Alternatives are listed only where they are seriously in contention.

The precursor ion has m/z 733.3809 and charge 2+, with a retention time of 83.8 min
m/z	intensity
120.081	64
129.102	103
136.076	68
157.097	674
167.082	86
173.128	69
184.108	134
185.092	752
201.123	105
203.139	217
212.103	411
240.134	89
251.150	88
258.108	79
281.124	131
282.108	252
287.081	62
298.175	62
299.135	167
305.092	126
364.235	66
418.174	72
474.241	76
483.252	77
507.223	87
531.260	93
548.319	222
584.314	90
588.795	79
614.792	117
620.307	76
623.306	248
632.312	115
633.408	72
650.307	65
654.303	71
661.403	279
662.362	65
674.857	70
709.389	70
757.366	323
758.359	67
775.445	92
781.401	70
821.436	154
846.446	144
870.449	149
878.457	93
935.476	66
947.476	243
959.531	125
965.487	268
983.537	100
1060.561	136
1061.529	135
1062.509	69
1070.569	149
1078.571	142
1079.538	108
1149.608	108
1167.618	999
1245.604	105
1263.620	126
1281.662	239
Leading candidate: SPNPSLLHLC[Carbamidomethyl]GSLA - 0.90
Chemical formula: C63H104N18O20S
Theoretical neutral mass: 1464.7395 Da
Matched intensity: 73%
Bonds covered: 10 of 13
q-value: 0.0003
Measured neutral mass: 1464.747 Da
Cleavage: one end was not made by the enzyme
Ions assigned:
- a(2), 157.097
- b(2)-18, 167.082
- SL-28 internal, 173.128
- PN-28 internal, 184.108
- b(2), 185.092
- SL internal, 201.123
- y(2), 203.139
- PN internal, 212.103
- LH internal, 251.150
- b(3)-18, 281.124
- b(3)-17, 282.108
- C[Carbamidomethyl]GS-18 internal, 287.081
- PSL internal, 298.175
- b(3), 299.135
- C[Carbamidomethyl]GS internal, 305.092
- LLH internal, 364.235
- LC[Carbamidomethyl]GS internal, 418.174
- y(5), 507.223
- PSLLH internal, 548.319
- y(11)(2+), 584.314
- b(11)(2+), 588.795
- y(6), 620.307
- b(12)-18(2+), 623.306
- b(12)(2+), 632.312
- PSLLHL internal, 661.403
- b(7), 709.389
- y(7), 757.366
- b(8), 846.446
- y(8), 870.449
- b(9), 959.531
- y(9), 983.537
- y(10), 1070.569
- y(11)-18, 1149.608
- y(11), 1167.618
- b(12)-18, 1245.604
- b(12), 1263.620
- y(12), 1281.662

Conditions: Proteins were cut into peptides with trypsin. Fragmentation: HCD; instrument: Orbitrap Exploris 480.